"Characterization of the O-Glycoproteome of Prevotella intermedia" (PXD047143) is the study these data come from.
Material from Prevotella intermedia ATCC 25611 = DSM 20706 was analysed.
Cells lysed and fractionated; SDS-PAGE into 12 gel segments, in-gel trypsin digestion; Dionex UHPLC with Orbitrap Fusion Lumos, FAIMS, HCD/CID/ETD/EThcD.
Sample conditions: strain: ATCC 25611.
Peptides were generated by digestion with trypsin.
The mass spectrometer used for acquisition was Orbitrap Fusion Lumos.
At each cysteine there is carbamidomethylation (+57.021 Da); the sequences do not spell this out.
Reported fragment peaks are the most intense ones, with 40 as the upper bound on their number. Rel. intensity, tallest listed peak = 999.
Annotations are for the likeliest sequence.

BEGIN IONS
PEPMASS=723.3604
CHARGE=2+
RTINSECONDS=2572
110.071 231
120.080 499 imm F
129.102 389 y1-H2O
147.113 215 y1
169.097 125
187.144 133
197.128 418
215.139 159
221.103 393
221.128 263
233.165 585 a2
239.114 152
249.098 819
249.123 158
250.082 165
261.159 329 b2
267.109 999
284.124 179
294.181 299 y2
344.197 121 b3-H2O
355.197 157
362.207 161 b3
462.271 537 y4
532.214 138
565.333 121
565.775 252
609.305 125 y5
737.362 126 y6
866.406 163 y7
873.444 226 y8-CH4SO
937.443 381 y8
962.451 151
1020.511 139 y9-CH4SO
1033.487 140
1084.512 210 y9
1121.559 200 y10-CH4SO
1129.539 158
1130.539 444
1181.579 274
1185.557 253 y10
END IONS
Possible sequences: {"IFTFAEQM(ox)PAFK": "confident"}
PTMs: oxidation on M8
Molecular formula: C69H100N14O18S
Theoretical neutral mass: 1444.7061 Da
Mass error: +0.1 ppm
Matched intensity: 45%
Cleavages seen: 9 of 11
Order taken from the database: I1-F2, P9-A10